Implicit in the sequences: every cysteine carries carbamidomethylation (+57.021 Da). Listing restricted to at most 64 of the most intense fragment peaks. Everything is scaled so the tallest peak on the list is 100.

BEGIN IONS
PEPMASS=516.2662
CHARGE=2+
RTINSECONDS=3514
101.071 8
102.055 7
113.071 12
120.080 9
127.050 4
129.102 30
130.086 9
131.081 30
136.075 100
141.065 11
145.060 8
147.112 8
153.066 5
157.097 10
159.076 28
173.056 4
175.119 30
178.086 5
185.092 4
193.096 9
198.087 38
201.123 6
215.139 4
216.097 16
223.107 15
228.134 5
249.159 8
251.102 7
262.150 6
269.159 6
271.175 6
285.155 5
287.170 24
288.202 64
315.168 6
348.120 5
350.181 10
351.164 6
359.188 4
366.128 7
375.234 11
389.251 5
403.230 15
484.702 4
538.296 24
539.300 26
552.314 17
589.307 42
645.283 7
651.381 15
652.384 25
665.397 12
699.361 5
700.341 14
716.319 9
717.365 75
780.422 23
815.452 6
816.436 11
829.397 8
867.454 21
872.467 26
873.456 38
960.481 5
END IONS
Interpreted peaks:
y1 +R	175.12
y2 +L	288.20
y3 +D	403.23
y4 +W	589.31
y5 +Q	717.37
y5^2+	359.19
y6 +V	816.44
y7 +G	873.46
y8 +S	960.48
b2 +AS	159.08
b3 +G	216.10
b4 +V	315.17
y2-NH3	271.18
y5-H2O	699.36
y5-NH3	700.34
y5-H2O^2+	350.18
b2-H2O	141.07
b3-H2O	198.09
a2	131.08
a4	287.17
int(SG-H2O)	127.05
int(GV-CO)	129.10
int(SG)	145.06
int(GV)	157.10
int(VQ)	228.13
int(GVQ)	285.16
immonium Q	101.07
Peptide: ASGVQWDLR
Posterior probability: 0.99
Competing matches: -
PTMs: none | Elemental formula: C45H70N14O14 | Precursor mass error: -1.7 ppm | Bonds covered: 8 of 8

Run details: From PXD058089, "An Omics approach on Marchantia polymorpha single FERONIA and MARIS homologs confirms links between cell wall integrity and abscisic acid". The sample was obtained from Marchantia polymorpha. Sample conditions: run type: fraction series; material: thallus with rhizoids; pooled conditions: Tak-1, Tak-2, Mpfer-1, Mpmri-1; extract: strong cation exchange fractionation; fraction: SCX fraction 6. Protease: trypsin. Fragment spectra were generated by HCD and measured on Q Exactive Plus.